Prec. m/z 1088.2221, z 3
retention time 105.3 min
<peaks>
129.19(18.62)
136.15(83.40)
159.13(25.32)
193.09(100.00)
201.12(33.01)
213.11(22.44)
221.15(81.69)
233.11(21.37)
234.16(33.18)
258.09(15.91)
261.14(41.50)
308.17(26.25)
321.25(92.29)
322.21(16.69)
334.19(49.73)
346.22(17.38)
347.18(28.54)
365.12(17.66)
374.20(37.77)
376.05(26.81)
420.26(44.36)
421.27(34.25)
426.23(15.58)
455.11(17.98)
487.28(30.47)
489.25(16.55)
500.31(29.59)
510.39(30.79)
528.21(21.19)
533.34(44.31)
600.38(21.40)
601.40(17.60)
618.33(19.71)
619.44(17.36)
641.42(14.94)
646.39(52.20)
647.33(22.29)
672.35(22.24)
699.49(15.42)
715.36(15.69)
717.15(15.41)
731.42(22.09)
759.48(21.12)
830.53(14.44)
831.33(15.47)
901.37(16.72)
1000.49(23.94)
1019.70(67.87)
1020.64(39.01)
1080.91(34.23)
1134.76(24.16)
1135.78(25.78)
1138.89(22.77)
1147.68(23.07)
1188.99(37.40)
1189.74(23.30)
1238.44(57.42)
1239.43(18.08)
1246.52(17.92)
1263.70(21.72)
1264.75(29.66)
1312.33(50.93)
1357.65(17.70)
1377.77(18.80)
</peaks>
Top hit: GYISGYFVTDAERQEAVLEDPYILLVSSK [high, 99%]
PTMs: none
Elemental formula: C149H228N34O48
Theoretical neutral mass: 3261.6445 Da
Precursor mass error: -0.0 ppm
Matched intensity: 51%
Cleavages seen: 15 of 28
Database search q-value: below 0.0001
Organism: Mycolicibacterium smegmatis
Precursor neutral mass: 3261.644 Da
Stretches of unproven order: G1-Y2, S4-Y6, T9-D10, A11-L18, P21-Y22, S28-K29
Fragment ions: 129.19 [y1-H2O]; 136.15 [imm. Y]; 193.09 [a2]; 221.15 [b2]; 234.16 [y2]; 321.25 [y3]; 334.19 [b3]; 420.26 [y4]; 510.39 [y9++]; 533.34 [y5]; 641.42 [b6]; 646.39 [y6]; 647.33 [y6 iso1]; 759.48 [y7]; 1000.49 [b18++]; 1019.70 [y9]; 1020.64 [y9 iso1]; 1080.91 [y19++]; 1134.76 [y10]; 1188.99 [y21++]; 1238.44 [y22++]; 1263.70 [y11]

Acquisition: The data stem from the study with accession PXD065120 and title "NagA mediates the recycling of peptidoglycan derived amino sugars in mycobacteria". Sample from Mycolicibacterium smegmatis. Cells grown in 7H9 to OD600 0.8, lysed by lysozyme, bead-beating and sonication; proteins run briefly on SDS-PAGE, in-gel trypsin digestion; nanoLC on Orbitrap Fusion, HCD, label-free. Conditions of this sample: material: whole cells; medium: Middlebrook 7H9; time: mid-exponential phase (OD600 0.8); genotype: wild type. Proteins were subjected to digestion with trypsin. Instrument used: Orbitrap Fusion. The fragment scans are low resolution (about ±0.5 m/z).